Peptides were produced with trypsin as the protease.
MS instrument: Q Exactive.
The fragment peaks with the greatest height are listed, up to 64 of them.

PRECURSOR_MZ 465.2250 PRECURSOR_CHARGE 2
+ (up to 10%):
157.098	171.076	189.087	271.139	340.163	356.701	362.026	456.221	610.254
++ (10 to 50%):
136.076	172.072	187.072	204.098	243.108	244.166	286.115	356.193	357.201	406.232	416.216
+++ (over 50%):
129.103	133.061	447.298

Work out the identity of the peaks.
133.061: y1
204.098: y2
172.072: b2
286.115: b3
456.221: b5
187.072: y2-NH3
610.254: b7-NH3
243.108: int(ANG)
271.139: int(NGV)

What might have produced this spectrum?
GNNVANGVAN, confident

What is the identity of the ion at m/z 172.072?
What appears at m/z 172.072 is b2, namely the first 2 residues (GN), charge 1+.

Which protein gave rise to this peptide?
Uncharacterized protein (AFUA_4G09310, Q4WPH8, Aspergillus fumigatus), residues 183 to 192.

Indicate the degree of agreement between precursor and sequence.
Error -0.9 ppm vs. calculated m/z 465.2254.